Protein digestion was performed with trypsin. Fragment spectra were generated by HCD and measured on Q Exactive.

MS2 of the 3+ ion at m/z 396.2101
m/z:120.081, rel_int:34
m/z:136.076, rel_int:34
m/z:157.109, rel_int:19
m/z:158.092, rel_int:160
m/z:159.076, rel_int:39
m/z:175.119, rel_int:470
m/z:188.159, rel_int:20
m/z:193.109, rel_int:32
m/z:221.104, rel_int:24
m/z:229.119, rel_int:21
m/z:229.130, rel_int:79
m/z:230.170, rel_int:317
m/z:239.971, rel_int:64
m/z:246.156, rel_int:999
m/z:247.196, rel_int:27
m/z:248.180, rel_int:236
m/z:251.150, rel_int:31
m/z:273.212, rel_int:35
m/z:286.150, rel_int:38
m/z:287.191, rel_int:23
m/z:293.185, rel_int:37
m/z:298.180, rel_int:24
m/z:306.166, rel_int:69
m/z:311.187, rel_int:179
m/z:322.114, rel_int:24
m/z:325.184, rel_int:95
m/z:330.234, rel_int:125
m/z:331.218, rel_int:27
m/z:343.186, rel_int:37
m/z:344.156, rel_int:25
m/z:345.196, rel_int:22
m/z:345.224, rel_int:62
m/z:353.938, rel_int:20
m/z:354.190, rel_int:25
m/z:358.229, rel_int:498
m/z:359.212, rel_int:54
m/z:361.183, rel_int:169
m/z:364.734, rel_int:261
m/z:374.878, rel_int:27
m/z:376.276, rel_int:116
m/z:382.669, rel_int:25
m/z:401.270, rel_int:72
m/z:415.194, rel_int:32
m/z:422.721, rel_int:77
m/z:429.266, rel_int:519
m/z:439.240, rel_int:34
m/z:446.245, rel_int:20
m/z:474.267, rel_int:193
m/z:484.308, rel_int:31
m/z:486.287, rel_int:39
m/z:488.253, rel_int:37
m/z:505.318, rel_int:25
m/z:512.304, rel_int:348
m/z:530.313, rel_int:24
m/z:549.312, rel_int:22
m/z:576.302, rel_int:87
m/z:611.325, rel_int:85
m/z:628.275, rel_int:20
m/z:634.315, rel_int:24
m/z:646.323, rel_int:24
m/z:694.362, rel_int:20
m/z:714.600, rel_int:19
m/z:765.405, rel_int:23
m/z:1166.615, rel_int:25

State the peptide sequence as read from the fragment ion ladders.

Neutral mass 1185.608 Da (precursor m/z 396.2101, 3+).

y fragments, read from the C-terminus, starting with one water and one proton (19.018):
y1 175.119: +156.101 = R
y2 246.156: +71.037 = A
y3 361.183: +115.027 = D
y4 474.267: +113.084 = L/I
y5 611.325: +137.058 = H
Step from the final y ion to the whole peptide (MH+): 575.29 = tentatively C(+57.02) + W, after taking off the terminal +229.16, order unknown

The b series is read from the N-terminus and starts from a proton (1.007):
b1 358.229: +357.222 = Q with the terminal +229.16
b2 429.266: +71.037 = A
b3 576.302: +147.036 = M(+15.99)

Peptide: [TMT6plex]-QAM[Oxidation]HLDAR | calculated mass: 1185.613 Da. Note that the steps do not separate L from I.

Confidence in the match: 0.99
Interpreted peaks:
m/z 157.109: y1-18
m/z 158.092: y1-17
m/z 175.119: y1
m/z 229.119: int LD
m/z 229.130: y2-17
m/z 230.170: cleaved tag
m/z 246.156: y2
m/z 251.150: int HL
m/z 306.166: y5^2+
m/z 330.234: a1
m/z 344.156: y3-17
m/z 358.229: b1
m/z 361.183: y3
m/z 374.878: parent-64^3+
m/z 401.270: a2
m/z 429.266: b2
m/z 474.267: y4
m/z 512.304: b3-64
m/z 576.302: b3
m/z 611.325: y5
m/z 694.362: y6-64
m/z 765.405: y7-64